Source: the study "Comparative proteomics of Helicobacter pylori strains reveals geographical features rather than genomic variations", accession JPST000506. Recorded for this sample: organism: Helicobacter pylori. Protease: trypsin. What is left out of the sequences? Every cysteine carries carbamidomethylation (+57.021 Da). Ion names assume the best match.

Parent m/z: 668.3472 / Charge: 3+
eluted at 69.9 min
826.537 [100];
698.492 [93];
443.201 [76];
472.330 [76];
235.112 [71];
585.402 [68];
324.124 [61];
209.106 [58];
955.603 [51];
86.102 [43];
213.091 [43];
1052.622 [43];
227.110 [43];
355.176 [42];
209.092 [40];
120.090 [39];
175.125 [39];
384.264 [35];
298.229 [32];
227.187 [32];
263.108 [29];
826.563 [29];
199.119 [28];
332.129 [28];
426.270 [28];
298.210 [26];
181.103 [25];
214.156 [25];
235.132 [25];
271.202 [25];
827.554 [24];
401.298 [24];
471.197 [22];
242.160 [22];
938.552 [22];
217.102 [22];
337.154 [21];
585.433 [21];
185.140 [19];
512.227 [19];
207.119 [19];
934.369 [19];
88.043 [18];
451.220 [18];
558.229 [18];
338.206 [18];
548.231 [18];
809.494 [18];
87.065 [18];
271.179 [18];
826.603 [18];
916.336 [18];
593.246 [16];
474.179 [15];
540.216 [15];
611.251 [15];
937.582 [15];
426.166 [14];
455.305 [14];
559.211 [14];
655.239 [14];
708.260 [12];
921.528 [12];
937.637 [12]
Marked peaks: 209.092: b2-H2O, 271.179: y2-NH3, 324.124: b3-H2O, 384.264: y3-NH3, 401.298: y3, 455.305: y4-NH3, 471.197: b4-H2O, 472.330: y4, 558.229: b5-H2O, 585.402: y5, 698.492: y6, 826.563: y7, 934.369: b8-NH3, 937.582: y8-H2O, 938.552: y8-NH3, 955.603: y8
Top candidate: EPDFSFNNPEQLLALIR, probable
Theoretical neutral mass: 2002.0160 Da; Intensity explained: 31%; Neutral mass: 2002.020 Da; Order not shown by the fragments: E1-P9, L15-R17